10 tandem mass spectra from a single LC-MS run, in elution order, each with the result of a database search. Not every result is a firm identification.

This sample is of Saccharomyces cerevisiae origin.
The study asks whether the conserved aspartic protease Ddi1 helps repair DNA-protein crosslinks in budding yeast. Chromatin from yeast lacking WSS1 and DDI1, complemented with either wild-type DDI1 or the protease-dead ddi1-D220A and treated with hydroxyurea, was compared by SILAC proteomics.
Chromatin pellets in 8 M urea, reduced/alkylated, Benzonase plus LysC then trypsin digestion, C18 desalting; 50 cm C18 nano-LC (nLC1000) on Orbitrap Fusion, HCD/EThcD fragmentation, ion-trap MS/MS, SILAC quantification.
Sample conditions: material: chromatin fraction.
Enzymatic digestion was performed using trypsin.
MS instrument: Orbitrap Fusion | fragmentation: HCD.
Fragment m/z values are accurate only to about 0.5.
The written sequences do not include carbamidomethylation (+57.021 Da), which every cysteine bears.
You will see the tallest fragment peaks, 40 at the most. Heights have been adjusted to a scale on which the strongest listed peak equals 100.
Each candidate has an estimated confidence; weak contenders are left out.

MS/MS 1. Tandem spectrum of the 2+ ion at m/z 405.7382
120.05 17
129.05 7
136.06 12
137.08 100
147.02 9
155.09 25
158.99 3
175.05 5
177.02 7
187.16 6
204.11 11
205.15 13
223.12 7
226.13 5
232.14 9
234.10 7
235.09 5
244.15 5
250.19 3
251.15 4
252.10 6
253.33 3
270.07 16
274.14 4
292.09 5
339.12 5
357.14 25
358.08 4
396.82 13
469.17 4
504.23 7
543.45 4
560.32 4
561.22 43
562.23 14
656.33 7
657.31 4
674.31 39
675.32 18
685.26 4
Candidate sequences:
* K[Label:13C(6)15N(2)]LGFSDK[Label:13C(6)15N(2)] | confident
Molecular formula: C24[13C]12H59N5[15N]4O11
Share of listed intensity explained: 71%
Bond coverage: 6 of 6
Organism: Saccharomyces cerevisiae
Ion assignments: 137.08 -> y1-H2O | 561.22 -> y5 | 674.31 -> y6 | 357.14 -> y3 | 155.09 -> y1 | 675.32 -> y6 M+1 | 120.05 -> F immonium | 270.07 -> y2 | 562.23 -> y5 M+1 | 396.82 -> parent-H2O++ | 232.14 -> b2-H2O | 504.23 -> y4 | 252.10 -> y2-H2O | 339.12 -> y3-H2O | 358.08 -> y3 M+1 | 250.19 -> b2

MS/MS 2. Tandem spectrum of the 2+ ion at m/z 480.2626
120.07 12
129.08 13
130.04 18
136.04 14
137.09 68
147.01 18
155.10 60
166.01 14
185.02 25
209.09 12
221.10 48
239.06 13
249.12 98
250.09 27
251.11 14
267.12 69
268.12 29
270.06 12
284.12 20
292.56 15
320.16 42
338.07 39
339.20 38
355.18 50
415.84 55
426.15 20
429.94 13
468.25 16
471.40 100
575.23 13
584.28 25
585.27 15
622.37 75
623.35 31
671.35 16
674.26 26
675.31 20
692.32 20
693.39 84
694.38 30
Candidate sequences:
* EHAPWALK[Label:13C(6)15N(2)] | confident
Molecular formula: C39[13C]6H66N10[15N]2O11
Share of listed intensity explained: 61%
Bond coverage: 5 of 7
Organism: Saccharomyces cerevisiae
Ion assignments: 471.40 -> parent-H2O++ | 249.12 -> b2-H2O | 693.39 -> y6 | 622.37 -> y5 | 267.12 -> b2 | 137.09 -> y1-H2O | 155.10 -> y1 | 415.84 -> y7++ | 320.16 -> b3-H2O | 338.07 -> b3 | 623.35 -> y5 M+1 | 694.38 -> y6 M+1 | 674.26 -> b6-H2O | 692.32 -> b6 | 239.06 -> a2

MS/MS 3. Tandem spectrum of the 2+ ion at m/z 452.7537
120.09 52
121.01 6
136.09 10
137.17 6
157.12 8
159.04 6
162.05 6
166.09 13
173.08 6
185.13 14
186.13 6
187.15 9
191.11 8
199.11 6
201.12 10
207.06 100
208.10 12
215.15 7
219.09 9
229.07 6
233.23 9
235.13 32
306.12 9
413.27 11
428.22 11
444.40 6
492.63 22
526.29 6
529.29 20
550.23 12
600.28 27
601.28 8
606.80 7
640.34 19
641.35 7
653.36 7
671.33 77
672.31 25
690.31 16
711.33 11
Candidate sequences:
* RQQLNVF | possible
Ion assignments: 120.09 -> F immonium | 640.34 -> b5 | 166.09 -> y1 | 413.27 -> b3 | 641.35 -> b5 M+1 | 526.29 -> b4

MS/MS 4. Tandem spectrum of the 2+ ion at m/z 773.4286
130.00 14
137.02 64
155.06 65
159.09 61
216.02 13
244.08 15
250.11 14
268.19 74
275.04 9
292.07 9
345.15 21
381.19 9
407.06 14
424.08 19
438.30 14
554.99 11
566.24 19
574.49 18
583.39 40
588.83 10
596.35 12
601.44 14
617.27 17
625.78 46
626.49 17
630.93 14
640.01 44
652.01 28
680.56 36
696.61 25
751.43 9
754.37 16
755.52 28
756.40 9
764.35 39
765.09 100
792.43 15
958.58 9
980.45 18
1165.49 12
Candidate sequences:
* WGTGSVR[Label:13C(6)15N(4)]PEQGLLK[Label:13C(6)15N(2)] | confident
Molecular formula: C56[13C]12H110N14[15N]6O20
Share of listed intensity explained: 58%
Bond coverage: 10 of 13
Organism: Saccharomyces cerevisiae
Ion assignments: 268.19 -> y2 | 155.06 -> y1 | 137.02 -> y1-H2O | 640.01 -> b12++ | 583.39 -> b11++ | 764.35 -> parent-H2O++ | 680.56 -> y13++ | 652.01 -> y12++ | 345.15 -> b3 | 566.24 -> y5 | 980.45 -> b9 | 754.37 -> b7 | 244.08 -> b2 | 792.43 -> y7 | 438.30 -> y4 | 250.11 -> y2-H2O | 601.44 -> y11++ | 216.02 -> a2 | 1165.49 -> b11 | 554.99 -> b10++ | 381.19 -> y3 | 958.58 -> y8

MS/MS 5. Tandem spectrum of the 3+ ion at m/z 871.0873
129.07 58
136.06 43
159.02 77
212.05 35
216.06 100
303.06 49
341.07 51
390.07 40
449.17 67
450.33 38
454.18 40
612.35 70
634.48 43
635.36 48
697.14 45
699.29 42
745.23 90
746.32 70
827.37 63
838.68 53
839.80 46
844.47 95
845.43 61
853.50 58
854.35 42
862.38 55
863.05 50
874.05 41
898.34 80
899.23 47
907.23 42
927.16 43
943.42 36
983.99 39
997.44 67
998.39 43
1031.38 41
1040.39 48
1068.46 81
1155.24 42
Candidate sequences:
* TNSTENVR[Label:13C(6)15N(4)]DNDSPNNVVYQLWK[Label:13C(6)15N(2)] | probable
Molecular formula: C98[13C]12H169N27[15N]6O40
Share of listed intensity explained: 34%
Bond coverage: 8 of 21
Organism: Saccharomyces cerevisiae
Ion assignments: 216.06 -> b2 | 844.47 -> y6 | 745.23 -> y5 | 159.02 -> W immonium | 845.43 -> y6 M+1 | 341.07 -> y2 | 303.06 -> b3 | 1040.39 -> y17++ | 136.06 -> Y immonium | 1155.24 -> y19++ | 454.18 -> y3 | 943.42 -> y7

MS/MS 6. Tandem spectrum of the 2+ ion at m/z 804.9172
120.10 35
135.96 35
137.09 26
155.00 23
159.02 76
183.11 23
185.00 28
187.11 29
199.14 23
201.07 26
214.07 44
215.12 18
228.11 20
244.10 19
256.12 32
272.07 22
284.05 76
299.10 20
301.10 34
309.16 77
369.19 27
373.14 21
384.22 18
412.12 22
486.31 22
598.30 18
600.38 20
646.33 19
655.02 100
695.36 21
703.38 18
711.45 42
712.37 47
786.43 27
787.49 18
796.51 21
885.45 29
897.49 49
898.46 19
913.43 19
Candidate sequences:
* WNPSNIWNEVITK[Label:13C(6)15N(2)] | confident
Molecular formula: C68[13C]6H109N17[15N]2O21
Share of listed intensity explained: 36%
Bond coverage: 6 of 12
Organism: Saccharomyces cerevisiae
Ion assignments: 655.02 -> y11++ | 284.05 -> b2-NH3 | 897.49 -> y7 | 712.37 -> b6 or y12++ | 711.45 -> y6 | 301.10 -> b2 | 256.12 -> y2 | 369.19 -> y3 | 155.00 -> y1 | 695.36 -> b6-NH3

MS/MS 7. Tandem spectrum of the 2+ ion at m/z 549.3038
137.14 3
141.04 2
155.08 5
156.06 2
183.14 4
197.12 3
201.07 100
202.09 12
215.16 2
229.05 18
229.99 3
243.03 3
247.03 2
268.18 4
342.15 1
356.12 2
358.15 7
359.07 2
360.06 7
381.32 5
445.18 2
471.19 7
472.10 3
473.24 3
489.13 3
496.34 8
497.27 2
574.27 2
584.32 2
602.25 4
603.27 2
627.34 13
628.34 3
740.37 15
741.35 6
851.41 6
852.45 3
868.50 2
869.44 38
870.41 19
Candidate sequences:
* DIELMDLLK[Label:13C(6)15N(2)] | confident
Molecular formula: C42[13C]6H84N8[15N]2O16S
Share of listed intensity explained: 82%
Bond coverage: 7 of 8
Organism: Saccharomyces cerevisiae
Ion assignments: 201.07 -> a2 | 869.44 -> y7 | 870.41 -> y7 M+1 | 229.05 -> b2 | 740.37 -> y6 | 627.34 -> y5 | 496.34 -> y4 | 358.15 -> b3 | 471.19 -> b4 | 851.41 -> y7-H2O | 741.35 -> y6 M+1 | 381.32 -> y3 | 155.08 -> y1 | 268.18 -> y2 | 602.25 -> b5 | 137.14 -> y1-H2O | 628.34 -> y5 M+1 | 472.10 -> b4 M+1 | 359.07 -> b3 M+1 | 584.32 -> b5-H2O | 497.27 -> y4 M+1 | 574.27 -> a5

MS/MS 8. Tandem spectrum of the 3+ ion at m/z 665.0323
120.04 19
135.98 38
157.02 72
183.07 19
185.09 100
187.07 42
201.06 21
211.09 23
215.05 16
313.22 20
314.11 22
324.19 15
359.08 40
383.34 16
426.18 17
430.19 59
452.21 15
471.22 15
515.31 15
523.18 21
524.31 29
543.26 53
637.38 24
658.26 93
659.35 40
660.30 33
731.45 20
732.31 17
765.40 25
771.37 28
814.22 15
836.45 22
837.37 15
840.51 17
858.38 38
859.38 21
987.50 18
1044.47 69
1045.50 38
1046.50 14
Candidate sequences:
* ALEPIIQAIGESLDIASSR[Label:13C(6)15N(4)] | confident
Molecular formula: C80[13C]6H147N19[15N]4O30
Share of listed intensity explained: 68%
Bond coverage: 13 of 18
Organism: Saccharomyces cerevisiae
Ion assignments: 185.09 -> y1 or b2 | 658.26 -> y6 | 157.02 -> a2 | 1044.47 -> y10 | 430.19 -> y4 | 543.26 -> y5 | 359.08 -> y3 | 659.35 -> y6 M+1 | 858.38 -> y8 | 1045.50 -> y10 M+1 | 524.31 -> b5 | 771.37 -> y7 | 765.40 -> b7 | 637.38 -> b6 | 836.45 -> b8 | 314.11 -> b3 | 859.38 -> y8 M+1 | 523.18 -> y10++ | 987.50 -> y9 | 840.51 -> y16++ | 837.37 -> b8 M+1

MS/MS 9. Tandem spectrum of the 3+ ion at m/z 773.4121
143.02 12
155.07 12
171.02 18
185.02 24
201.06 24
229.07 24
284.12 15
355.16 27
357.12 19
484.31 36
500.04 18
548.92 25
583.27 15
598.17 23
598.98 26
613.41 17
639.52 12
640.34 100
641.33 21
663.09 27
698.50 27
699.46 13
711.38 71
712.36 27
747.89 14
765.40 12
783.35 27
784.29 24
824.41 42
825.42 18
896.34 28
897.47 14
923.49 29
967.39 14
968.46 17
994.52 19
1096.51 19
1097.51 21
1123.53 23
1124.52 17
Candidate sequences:
* VAVDDPSVLAEVEAVLAGVEAEK[Label:13C(6)15N(2)] | confident
Molecular formula: C95[13C]6H168N22[15N]2O37
Share of listed intensity explained: 75%
Bond coverage: 15 of 22
Ion assignments: 640.34 -> y6 | 711.38 -> y7 | 824.41 -> y8 | 484.31 -> y4 | 923.49 -> y9 | 896.34 -> b9 | 712.36 -> y7 M+1 | 698.50 -> b14++ | 663.09 -> b13++ | 783.35 -> b8 | 355.16 -> y3 | 548.92 -> b11++ | 598.17 -> b12++ | 1123.53 -> y11 | 641.33 -> y6 M+1 | 994.52 -> y10 | 1096.51 -> b11 | 825.42 -> y8 M+1 | 171.02 -> b2 | 1124.52 -> y11 M+1 | 583.27 -> y5 | 284.12 -> y2 | 747.89 -> b15++ | 897.47 -> b9 M+1 | 967.39 -> b10 or y19++ | 765.40 -> b8-H2O | 143.02 -> a2 or y2++ | 155.07 -> y1

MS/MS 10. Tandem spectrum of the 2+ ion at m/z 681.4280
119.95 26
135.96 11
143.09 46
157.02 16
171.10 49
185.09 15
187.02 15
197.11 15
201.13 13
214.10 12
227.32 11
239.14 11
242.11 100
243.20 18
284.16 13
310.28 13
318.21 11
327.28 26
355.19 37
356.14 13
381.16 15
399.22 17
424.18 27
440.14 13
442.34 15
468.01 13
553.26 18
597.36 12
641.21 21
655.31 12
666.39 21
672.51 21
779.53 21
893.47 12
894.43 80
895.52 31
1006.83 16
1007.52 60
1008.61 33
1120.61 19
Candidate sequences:
* GLALIDLIEGIVK[Label:13C(6)15N(2)] | confident
Molecular formula: C57[13C]6H112N12[15N]2O18
Share of listed intensity explained: 66%
Bond coverage: 8 of 12
Organism: Saccharomyces cerevisiae
Ion assignments: 242.11 -> b3 | 894.43 -> y8 | 1007.52 -> y9 | 171.10 -> b2 | 143.09 -> a2 | 355.19 -> b4 | 1008.61 -> y9 M+1 | 895.52 -> y8 M+1 | 424.18 -> y4 | 327.28 -> a4 | 672.51 -> parent-H2O++ | 779.53 -> y7 | 666.39 -> y6 | 1120.61 -> y10 | 553.26 -> y5 | 381.16 -> y7-H2O++ | 356.14 -> b4 M+1 | 214.10 -> a3